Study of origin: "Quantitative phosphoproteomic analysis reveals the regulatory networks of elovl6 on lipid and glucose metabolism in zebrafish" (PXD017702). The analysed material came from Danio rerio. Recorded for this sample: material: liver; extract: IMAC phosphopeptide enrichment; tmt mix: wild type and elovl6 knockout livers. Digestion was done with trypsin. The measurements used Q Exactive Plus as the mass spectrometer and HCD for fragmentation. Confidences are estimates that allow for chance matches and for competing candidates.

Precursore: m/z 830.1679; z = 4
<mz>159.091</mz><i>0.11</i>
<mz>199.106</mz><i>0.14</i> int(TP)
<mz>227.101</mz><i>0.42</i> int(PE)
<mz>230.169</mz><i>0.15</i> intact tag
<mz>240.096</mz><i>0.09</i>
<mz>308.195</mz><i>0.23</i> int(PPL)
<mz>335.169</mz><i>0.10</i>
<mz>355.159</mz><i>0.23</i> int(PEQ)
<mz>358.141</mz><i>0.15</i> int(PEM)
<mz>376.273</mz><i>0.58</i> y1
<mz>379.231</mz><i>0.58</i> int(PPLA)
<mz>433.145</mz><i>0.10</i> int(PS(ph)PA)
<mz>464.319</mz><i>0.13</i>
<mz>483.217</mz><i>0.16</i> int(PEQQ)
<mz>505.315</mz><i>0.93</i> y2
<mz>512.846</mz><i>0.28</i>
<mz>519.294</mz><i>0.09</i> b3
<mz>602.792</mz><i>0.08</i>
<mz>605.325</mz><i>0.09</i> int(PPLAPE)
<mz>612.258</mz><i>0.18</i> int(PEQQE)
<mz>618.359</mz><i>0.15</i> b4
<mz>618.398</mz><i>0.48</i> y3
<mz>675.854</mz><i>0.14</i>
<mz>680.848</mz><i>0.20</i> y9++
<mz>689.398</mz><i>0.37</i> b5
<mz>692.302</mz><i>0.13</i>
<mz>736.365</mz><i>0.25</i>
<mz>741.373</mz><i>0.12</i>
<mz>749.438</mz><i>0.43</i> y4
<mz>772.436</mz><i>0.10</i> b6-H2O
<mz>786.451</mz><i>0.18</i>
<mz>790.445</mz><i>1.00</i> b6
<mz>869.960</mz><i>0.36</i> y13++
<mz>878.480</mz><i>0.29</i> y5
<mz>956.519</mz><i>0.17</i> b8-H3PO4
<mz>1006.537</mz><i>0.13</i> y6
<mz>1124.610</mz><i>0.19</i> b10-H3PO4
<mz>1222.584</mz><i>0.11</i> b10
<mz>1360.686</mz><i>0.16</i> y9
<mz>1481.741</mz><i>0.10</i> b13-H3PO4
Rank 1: (tmt)-TSTVATPS(ph)PAPEMPPLAPEQQEMIEK(tmt)
Certainty: 99%
Lower-ranked matches: none in contention
Modified residues: a TMT 6/10/11-plex tag on the N-terminus, phosphorylation on S8 and a TMT 6/10/11-plex tag on K26; Calculated monoisotopic mass: 3316.6378 Da; Explained intensity: 84%; Cleavages seen: 13 of 25; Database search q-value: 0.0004; Protein match: Nuclear receptor subfamily 1, group H, member 3 (nr1h3, A0A0R4IVP0); Location: 185-210; Organism: Danio rerio